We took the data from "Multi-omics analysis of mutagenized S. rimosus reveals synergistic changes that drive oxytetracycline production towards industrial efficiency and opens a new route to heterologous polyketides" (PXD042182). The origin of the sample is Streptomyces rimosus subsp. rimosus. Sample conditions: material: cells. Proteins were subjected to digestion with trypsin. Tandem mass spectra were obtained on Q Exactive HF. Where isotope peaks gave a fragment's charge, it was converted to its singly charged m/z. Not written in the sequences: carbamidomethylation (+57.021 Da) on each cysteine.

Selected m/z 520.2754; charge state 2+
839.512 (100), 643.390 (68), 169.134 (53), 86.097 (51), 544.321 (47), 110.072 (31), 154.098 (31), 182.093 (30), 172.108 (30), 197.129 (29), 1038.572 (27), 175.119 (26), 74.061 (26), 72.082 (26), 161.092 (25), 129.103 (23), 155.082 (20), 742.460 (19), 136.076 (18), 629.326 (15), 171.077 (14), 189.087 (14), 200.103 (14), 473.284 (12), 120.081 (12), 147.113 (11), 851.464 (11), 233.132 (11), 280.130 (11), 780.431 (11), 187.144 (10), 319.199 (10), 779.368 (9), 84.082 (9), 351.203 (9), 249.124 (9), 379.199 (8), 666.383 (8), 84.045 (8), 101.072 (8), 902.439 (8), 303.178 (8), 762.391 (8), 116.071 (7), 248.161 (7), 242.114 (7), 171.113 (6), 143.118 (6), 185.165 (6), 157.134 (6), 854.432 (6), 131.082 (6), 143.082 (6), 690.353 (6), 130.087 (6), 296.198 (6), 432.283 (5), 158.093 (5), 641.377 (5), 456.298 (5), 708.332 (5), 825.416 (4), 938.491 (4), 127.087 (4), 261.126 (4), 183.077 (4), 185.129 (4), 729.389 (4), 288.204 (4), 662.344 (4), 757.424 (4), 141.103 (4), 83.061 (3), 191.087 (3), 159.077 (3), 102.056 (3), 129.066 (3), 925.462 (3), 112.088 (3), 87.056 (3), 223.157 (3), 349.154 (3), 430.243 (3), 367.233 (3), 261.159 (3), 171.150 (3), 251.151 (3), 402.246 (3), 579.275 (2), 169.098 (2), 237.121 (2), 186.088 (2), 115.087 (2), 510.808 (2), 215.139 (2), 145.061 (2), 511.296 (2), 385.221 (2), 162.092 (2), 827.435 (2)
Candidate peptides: {"TSANSFLATK": "99%"}
PTMs: none; Chemical formula: C45H74N12O16; Calculated mass: 1038.5346 Da; Mass error: +1.6 ppm; Matched intensity: 22%; From protein: UDP-glucose 6-dehydrogenase (ywqF2, A0ABY3Z6M9); Protein positions: 216-225; Species: Streptomyces rimosus; Precursor neutral mass: 1038.536 Da; Residues whose order the peaks leave open: S5-F6
Marked peaks: 86.10 is L/I immonium | 74.06 is a1 | 161.09 is a2 | 129.10 is y1-H2O | 171.08 is b2-H2O | 189.09 is b2 | 120.08 is F immonium | 147.11 is y1 | 851.46 is y8 | 780.43 is y7 | 319.20 is y3 | 84.08 is K-NH3 immonium | 666.38 is y6 | 248.16 is y2 | 242.11 is b3-H2O | 130.09 is y1-NH3 | 432.28 is y4 | 938.49 is y9 | 87.06 is N immonium